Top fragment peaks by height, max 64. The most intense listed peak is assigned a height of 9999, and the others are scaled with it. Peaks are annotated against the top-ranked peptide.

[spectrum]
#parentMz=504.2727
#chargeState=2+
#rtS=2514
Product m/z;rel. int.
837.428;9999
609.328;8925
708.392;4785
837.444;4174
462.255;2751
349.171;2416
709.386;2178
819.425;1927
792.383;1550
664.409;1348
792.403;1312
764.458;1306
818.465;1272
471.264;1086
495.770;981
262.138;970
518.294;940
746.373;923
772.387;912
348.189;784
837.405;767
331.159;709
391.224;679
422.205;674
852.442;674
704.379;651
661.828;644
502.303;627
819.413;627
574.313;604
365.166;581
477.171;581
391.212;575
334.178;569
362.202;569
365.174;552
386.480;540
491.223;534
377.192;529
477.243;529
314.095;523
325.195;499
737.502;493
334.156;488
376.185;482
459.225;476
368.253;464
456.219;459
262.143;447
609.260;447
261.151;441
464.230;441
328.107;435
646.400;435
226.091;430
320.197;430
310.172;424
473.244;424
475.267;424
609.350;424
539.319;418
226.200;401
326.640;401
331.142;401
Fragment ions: 837.428 is y7, 609.328 is y5, 708.392 is y6, 462.255 is y4, 349.171 is y3, 819.425 is y7-H2O, 495.770 is p-NH3²⁺, 262.138 is y2, 348.189 is int. FLS, 331.159 is y3-H2O, 376.185 is int. EVF
Candidates, best first:
1. GLEVFLSDK | confident
Modifications: none | Formula: C46H74N10O15 | Monoisotopic mass: 1006.5335 Da | Error: -2.6 ppm | Bonds covered: 6 of 8 | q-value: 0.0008 | Organism: Chryseobacterium nematophagum | Observed mass: 1006.531 Da

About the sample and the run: The specimen is from Chryseobacterium nematophagum. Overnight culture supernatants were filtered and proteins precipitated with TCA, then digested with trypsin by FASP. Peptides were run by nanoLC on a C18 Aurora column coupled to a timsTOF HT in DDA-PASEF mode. The proteins underwent trypsin digestion. Mass spectrometer: timsTOF HT.